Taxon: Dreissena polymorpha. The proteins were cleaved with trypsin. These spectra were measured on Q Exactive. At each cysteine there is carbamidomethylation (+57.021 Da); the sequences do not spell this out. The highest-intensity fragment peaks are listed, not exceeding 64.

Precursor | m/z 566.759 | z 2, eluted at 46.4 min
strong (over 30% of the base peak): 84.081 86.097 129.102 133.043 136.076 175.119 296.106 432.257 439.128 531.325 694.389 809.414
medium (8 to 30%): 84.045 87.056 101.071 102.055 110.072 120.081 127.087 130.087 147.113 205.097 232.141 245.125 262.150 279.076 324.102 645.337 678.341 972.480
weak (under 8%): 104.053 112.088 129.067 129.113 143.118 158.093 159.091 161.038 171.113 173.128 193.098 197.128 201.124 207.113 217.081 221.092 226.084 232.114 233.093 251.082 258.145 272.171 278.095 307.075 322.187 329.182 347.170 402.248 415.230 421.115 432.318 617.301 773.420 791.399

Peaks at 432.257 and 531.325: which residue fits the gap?
The match is valine (V): gap 99.068, residue mass 99.068.

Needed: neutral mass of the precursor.
Evaluating 2 × (m/z − 1.00728) gives 1131.503 Da.

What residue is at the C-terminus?
R (arginine).

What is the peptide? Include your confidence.
CYDYVGLSR [99%]

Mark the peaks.
a2 = 296.11, y7 = 809.41, imm(Y) = 136.08, imm(L/I) = 86.10, y4 = 432.26, y6 = 694.39, y1 = 175.12, a1 = 133.04, y5 = 531.33, b3 = 439.13, b2 = 324.10, y2 = 262.15, y8 = 972.48, y2-NH3 = 245.13, y1-NH3 = 158.09, imm(R-NH3) = 112.09, internal LS = 201.12, internal LS-CO = 173.13, y4-NH3 = 415.23, internal GLS = 258.15, internal GL = 171.11, imm(R) = 129.11, internal GL-CO = 143.12, b3-H2O = 421.12, y7-H2O = 791.40

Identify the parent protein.
Di-N-acetylchitobiase (DPMN_062221, A0A9D4HJ44), residues 189 to 197.

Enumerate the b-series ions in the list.
b2 and b3.

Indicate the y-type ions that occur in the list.
y1, y2, y4, y5, y6, y7 and y8.